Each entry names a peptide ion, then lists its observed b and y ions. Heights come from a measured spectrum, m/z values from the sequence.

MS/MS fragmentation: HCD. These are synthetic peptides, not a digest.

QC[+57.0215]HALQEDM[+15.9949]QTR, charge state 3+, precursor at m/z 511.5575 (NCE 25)
* 175.119 -> 0.160 (y1)
* 202.616 -> 0.013 (y3++)
* 249.100 -> 0.053 (b4++)
* 276.134 -> 0.155 (y4++)
* 276.167 -> 0.310 (y2)
* 289.096 -> 0.015 (b2)
* 305.642 -> 0.273 (b5++)
* 333.647 -> 0.274 (y5++)
* 369.671 -> 0.448 (b6++)
* 398.169 -> 0.087 (y6++)
* 404.225 -> 0.482 (y3)
* 426.155 -> 0.077 (b3)
* 434.193 -> 0.190 (b7++)
* 462.198 -> 0.238 (y7++)
* 491.706 -> 0.196 (b8++)
* 497.193 -> 0.283 (b4)
* 518.740 -> 0.043 (y8++)
* 551.261 -> 0.530 (y4)
* 565.224 -> 0.094 (b9++)
* 610.277 -> 0.740 (b5)
* 622.788 -> 0.076 (y10++)
* 666.288 -> 0.880 (y5)
* 679.777 -> 0.016 (b11++)
* 702.803 -> 0.103 (y11++)
* 738.335 -> 0.156 (b6)
* 795.330 -> 1.000 (y6)
* 867.378 -> 0.053 (b7)
* 923.389 -> 0.232 (y7)
* 982.405 -> 0.035 (b8)
* 1036.473 -> 0.011 (y8)

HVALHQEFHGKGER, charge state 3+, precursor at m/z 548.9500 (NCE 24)
* 175.119 -> 0.056 (y1)
* 237.135 -> 0.336 (b2)
* 408.212 -> 0.081 (b7++)
* 415.717 -> 0.068 (y7++)
* 480.238 -> 0.057 (y8++)
* 546.299 -> 0.142 (y5)
* 550.275 -> 0.075 (b9++)
* 612.797 -> 0.109 (y10++)
* 669.339 -> 0.071 (y11++)
* 704.858 -> 1.000 (y12++)
* 735.865 -> 0.050 (b13++)
* 754.392 -> 0.204 (y13++)

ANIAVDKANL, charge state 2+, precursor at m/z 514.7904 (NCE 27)
* 132.102 -> 0.135 (y1)
* 186.087 -> 0.874 (b2)
* 246.145 -> 0.046 (y2)
* 299.171 -> 0.408 (b3)
* 370.208 -> 0.167 (b4)
* 422.250 -> 0.070 (y8++)
* 445.277 -> 0.075 (y4)
* 469.277 -> 0.041 (b5)
* 560.304 -> 0.280 (y5)
* 659.372 -> 0.715 (y6)
* 712.399 -> 0.070 (b7)
* 730.409 -> 1.000 (y7)
* 783.436 -> 0.061 (b8)
* 843.493 -> 0.278 (y8)
* 897.479 -> 0.118 (b9)

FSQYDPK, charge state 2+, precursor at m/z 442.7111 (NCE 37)
* 147.113 -> 0.192 (y1)
* 235.108 -> 0.033 (b2)
* 244.166 -> 1.000 (y2)
* 359.193 -> 0.026 (y3)
* 363.166 -> 0.008 (b3)
* 522.256 -> 0.037 (y4)
* 650.314 -> 0.017 (y5)
* 737.346 -> 0.076 (y6)

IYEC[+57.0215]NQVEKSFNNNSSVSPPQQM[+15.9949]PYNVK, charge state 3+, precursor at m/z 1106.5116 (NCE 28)
* 147.113 -> 0.114 (y1)
* 246.181 -> 0.097 (y2)
* 277.155 -> 0.235 (b2)
* 360.224 -> 0.125 (y3)
* 406.197 -> 0.105 (b3)
* 523.287 -> 0.027 (y4)
* 560.776 -> 0.132 (y9++)
* 566.228 -> 0.051 (b4)
* 609.303 -> 1.000 (y10++)
* 620.340 -> 0.593 (y5)
* 652.819 -> 0.099 (y11++)
* 680.271 -> 0.059 (b5)
* 756.843 -> 0.024 (b12++)
* 767.376 -> 0.131 (y6)
* 808.329 -> 0.104 (b6)
* 813.865 -> 0.040 (b13++)
* 870.886 -> 0.030 (b14++)
* 895.434 -> 0.078 (y7)
* 907.398 -> 0.100 (b7)
* 1023.493 -> 0.054 (y8)
* 1036.440 -> 0.057 (b8)
* 1120.546 -> 0.221 (y9)
* 1141.547 -> 0.023 (y20++)
* 1217.598 -> 0.667 (y10)
* 1251.567 -> 0.049 (b10)
* 1304.630 -> 0.299 (y11)
* 1398.636 -> 0.026 (b11)
* 1403.699 -> 0.043 (y12)
* 1490.731 -> 0.044 (y13)
* 1512.679 -> 0.040 (b12)

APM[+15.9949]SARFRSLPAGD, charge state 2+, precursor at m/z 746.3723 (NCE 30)
* 169.097 -> 0.220 (b2)
* 359.156 -> 1.000 (y4)
* 467.240 -> 0.153 (b8++)
* 472.240 -> 0.123 (y5)
* 545.294 -> 0.124 (y10++)
* 567.298 -> 0.276 (b10++)
* 588.810 -> 0.134 (y11++)
* 679.854 -> 0.395 (b13++)
* 715.373 -> 0.255 (y7)
* 862.442 -> 0.137 (y8)

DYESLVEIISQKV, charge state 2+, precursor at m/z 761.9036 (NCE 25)
* 246.181 -> 0.292 (y2)
* 279.098 -> 0.371 (b2)
* 374.240 -> 0.076 (y3)
* 408.140 -> 0.317 (b3)
* 458.279 -> 0.008 (y8++)
* 461.272 -> 1.000 (y4)
* 495.172 -> 0.200 (b4)
* 574.356 -> 0.376 (y5)
* 608.256 -> 0.270 (b5)
* 622.858 -> 0.083 (y11++)
* 687.440 -> 0.226 (y6)
* 703.364 -> 0.065 (b12++)
* 704.390 -> 0.011 (y12++)
* 707.325 -> 0.319 (b6)
* 816.483 -> 0.612 (y7)
* 836.367 -> 0.243 (b7)
* 915.551 -> 0.725 (y8)
* 949.451 -> 0.354 (b8)
* 1028.635 -> 0.181 (y9)
* 1062.535 -> 0.240 (b9)
* 1115.667 -> 0.366 (y10)
* 1149.567 -> 0.034 (b10)
* 1244.710 -> 0.130 (y11)
* 1277.626 -> 0.013 (b11)

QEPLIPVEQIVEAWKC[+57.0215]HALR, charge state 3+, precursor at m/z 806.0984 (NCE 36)
* 175.119 -> 0.357 (y1)
* 258.108 -> 0.455 (b2)
* 288.203 -> 0.095 (y2)
* 355.161 -> 0.077 (b3)
* 359.240 -> 0.074 (y3)
* 496.299 -> 0.213 (y4)
* 521.274 -> 0.074 (y8++)
* 635.330 -> 0.109 (y10++)
* 656.330 -> 0.340 (y5)
* 691.872 -> 0.072 (y11++)
* 755.901 -> 0.127 (y12++)
* 784.425 -> 0.310 (y6)
* 820.422 -> 0.257 (y13++)
* 869.956 -> 0.099 (y14++)
* 906.493 -> 0.067 (b8)
* 918.483 -> 1.000 (y15++)
* 970.504 -> 0.513 (y7)
* 975.025 -> 0.152 (y16++)
* 1041.541 -> 0.477 (y8)
* 1144.615 -> 0.061 (y19++)
* 1170.584 -> 0.680 (y9)
* 1269.652 -> 0.705 (y10)
* 1382.736 -> 0.235 (y11)
* 1510.795 -> 0.138 (y12)
* 1639.837 -> 0.113 (y13)
* 1835.958 -> 0.165 (y15)

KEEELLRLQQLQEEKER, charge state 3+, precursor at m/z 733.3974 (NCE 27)
* 175.119 -> 0.223 (y1)
* 258.145 -> 0.061 (b2)
* 387.187 -> 0.034 (b3)
* 432.257 -> 0.063 (y3)
* 449.753 -> 0.023 (b7++)
* 466.246 -> 0.044 (y7++)
* 506.295 -> 0.031 (b8++)
* 516.230 -> 0.034 (b4)
* 561.299 -> 0.065 (y4)
* 570.325 -> 0.045 (b9++)
* 629.314 -> 0.041 (b5)
* 634.354 -> 0.084 (b10++)
* 650.846 -> 0.037 (y10++)
* 690.342 -> 0.091 (y5)
* 690.896 -> 0.083 (b11++)
* 728.897 -> 0.124 (y11++)
* 754.925 -> 0.039 (b12++)
* 785.439 -> 0.182 (y12++)
* 818.400 -> 0.102 (y6)
* 841.981 -> 0.199 (y13++)
* 883.968 -> 0.042 (b14++)
* 906.502 -> 0.309 (y14++)
* 931.484 -> 0.089 (y7)
* 971.024 -> 0.860 (y15++)
* 1012.537 -> 0.061 (b16++)
* 1035.545 -> 1.000 (y16++)
* 1059.543 -> 0.049 (y8)

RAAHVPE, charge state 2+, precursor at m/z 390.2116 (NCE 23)
* 148.060 -> 0.024 (y1)
* 218.624 -> 0.062 (b4++)
* 245.113 -> 1.000 (y2)
* 268.159 -> 0.031 (b5++)
* 316.685 -> 0.020 (b6++)
* 344.182 -> 0.032 (y3)
* 436.242 -> 0.217 (b4)
* 535.310 -> 0.542 (b5)

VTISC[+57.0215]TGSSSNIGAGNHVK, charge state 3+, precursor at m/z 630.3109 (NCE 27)
* 147.113 -> 0.028 (y1)
* 201.123 -> 0.354 (b2)
* 554.305 -> 0.065 (y5)
* 585.797 -> 0.037 (y12++)
* 614.307 -> 0.165 (y13++)
* 664.831 -> 0.259 (y14++)
* 682.363 -> 0.569 (y7)
* 744.847 -> 0.339 (y15++)
* 788.363 -> 1.000 (y16++)
* 822.376 -> 0.048 (b17++)
* 844.905 -> 0.656 (y17++)
* 895.429 -> 0.237 (y18++)
* 1094.478 -> 0.052 (b11)

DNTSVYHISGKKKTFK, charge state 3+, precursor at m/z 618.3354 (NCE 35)
* 147.113 -> 0.278 (y1)
* 230.077 -> 1.000 (b2)
* 294.181 -> 0.259 (y2)
* 331.125 -> 0.158 (b3)
* 390.261 -> 0.025 (y6++)
* 395.229 -> 0.283 (y3)
* 418.157 -> 0.025 (b4)
* 418.771 -> 0.054 (y7++)
* 462.287 -> 0.127 (y8++)
* 518.829 -> 0.188 (y9++)
* 523.324 -> 0.244 (y4)
* 587.359 -> 0.754 (y10++)
* 651.419 -> 0.187 (y5)
* 668.890 -> 0.937 (y11++)
* 718.425 -> 0.545 (y12++)
* 761.941 -> 0.910 (y13++)
* 779.514 -> 0.067 (y6)
* 812.464 -> 0.727 (y14++)
* 836.535 -> 0.190 (y7)
* 923.567 -> 0.667 (y8)
* 1036.651 -> 0.363 (y9)
* 1173.710 -> 0.115 (y10)

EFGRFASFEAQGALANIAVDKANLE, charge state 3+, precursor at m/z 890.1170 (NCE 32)
* 148.060 -> 0.292 (y1)
* 261.145 -> 0.308 (y2)
* 277.118 -> 0.161 (b2)
* 490.241 -> 0.064 (b4)
* 571.767 -> 0.108 (b10++)
* 574.320 -> 0.236 (y5)
* 635.796 -> 0.173 (b11++)
* 637.309 -> 0.092 (b5)
* 664.307 -> 0.695 (b12++)
* 689.346 -> 0.367 (y6)
* 699.826 -> 0.367 (b13++)
* 708.346 -> 0.176 (b6)
* 756.367 -> 0.131 (b14++)
* 788.415 -> 0.400 (y7)
* 791.886 -> 0.105 (b15++)
* 795.378 -> 0.131 (b7)
* 859.452 -> 1.000 (y8)
* 905.450 -> 0.232 (b17++)
* 942.447 -> 0.355 (b8)
* 972.536 -> 0.186 (y9)
* 1071.489 -> 0.495 (b9)
* 1086.579 -> 0.314 (y10)
* 1142.526 -> 0.446 (b10)
* 1157.616 -> 0.264 (y11)
* 1204.603 -> 0.146 (b23++)
* 1270.585 -> 0.246 (b11)
* 1327.607 -> 0.115 (b12)
* 1398.644 -> 0.323 (b13)
* 1511.728 -> 0.105 (b14)

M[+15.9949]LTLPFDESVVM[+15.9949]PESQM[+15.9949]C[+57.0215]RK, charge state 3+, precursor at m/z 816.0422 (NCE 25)
* 147.113 -> 0.052 (y1)
* 261.127 -> 0.458 (b2)
* 362.174 -> 0.280 (b3)
* 475.258 -> 0.088 (b4)
* 477.710 -> 0.031 (y7++)
* 526.237 -> 0.045 (y8++)
* 742.339 -> 0.043 (y12++)
* 864.373 -> 0.040 (y14++)
* 937.908 -> 0.042 (y15++)
* 986.434 -> 1.000 (y16++)
* 1042.976 -> 0.237 (y17++)
* 1051.466 -> 0.061 (y8)
* 1093.500 -> 0.308 (y18++)
* 1297.570 -> 0.051 (y10)